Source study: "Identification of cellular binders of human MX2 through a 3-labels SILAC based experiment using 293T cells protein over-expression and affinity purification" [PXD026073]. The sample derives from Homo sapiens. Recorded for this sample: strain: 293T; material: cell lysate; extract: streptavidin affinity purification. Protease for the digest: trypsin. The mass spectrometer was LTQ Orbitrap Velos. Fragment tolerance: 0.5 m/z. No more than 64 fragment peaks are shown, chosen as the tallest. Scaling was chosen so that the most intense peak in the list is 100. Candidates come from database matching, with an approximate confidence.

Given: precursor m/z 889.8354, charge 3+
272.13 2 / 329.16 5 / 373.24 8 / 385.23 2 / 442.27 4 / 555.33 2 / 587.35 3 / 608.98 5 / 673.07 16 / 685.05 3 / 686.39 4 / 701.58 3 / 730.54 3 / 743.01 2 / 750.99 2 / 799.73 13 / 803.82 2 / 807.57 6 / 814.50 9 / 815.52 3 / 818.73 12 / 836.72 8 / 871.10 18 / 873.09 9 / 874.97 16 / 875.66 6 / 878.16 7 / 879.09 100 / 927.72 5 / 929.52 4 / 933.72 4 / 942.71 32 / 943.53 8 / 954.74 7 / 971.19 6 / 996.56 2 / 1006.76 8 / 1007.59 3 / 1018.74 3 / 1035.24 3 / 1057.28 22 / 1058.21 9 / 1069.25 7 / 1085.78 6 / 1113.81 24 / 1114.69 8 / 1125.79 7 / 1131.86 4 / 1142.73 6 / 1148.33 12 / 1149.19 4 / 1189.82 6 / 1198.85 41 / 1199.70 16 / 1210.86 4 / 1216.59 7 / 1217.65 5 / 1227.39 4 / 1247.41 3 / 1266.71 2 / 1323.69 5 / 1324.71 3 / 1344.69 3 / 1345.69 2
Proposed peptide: (cam)-TIGILTKPDLVDKGTEDKVVDVVR
Probability correct: 65%
Runners-up: none of these (prob. 35%)
Measured neutral mass: 2666.484 Da
Peak identities: 373.24 [y3]; 587.35 [y5]; 686.39 [y6]; 814.50 [y7]; 929.52 [y8]; 1216.59 [y11]; 608.98 [y11^2]; 1344.69 [y12]; 673.07 [y12^2]; 730.54 [y13^2]; 836.72 [y15^2]; 942.71 [y17^2]; 1006.76 [y18^2]; 1057.28 [y19^2]; 1113.81 [y20^2]; 1198.85 [y22^2]; 799.73 [y22^3]; 272.13 [b2]; 329.16 [b3]; 442.27 [b4]; 555.33 [b5]; 996.56 [b9]; 1323.69 [b12]; 927.72 [b17^2]; 1148.33 [b21^2]; 1247.41 [b23^2]; 815.52 [y7 M+1]; 1217.65 [y11 M+1]; 1324.71 [b12 M+1]; 1345.69 [y12 M+1]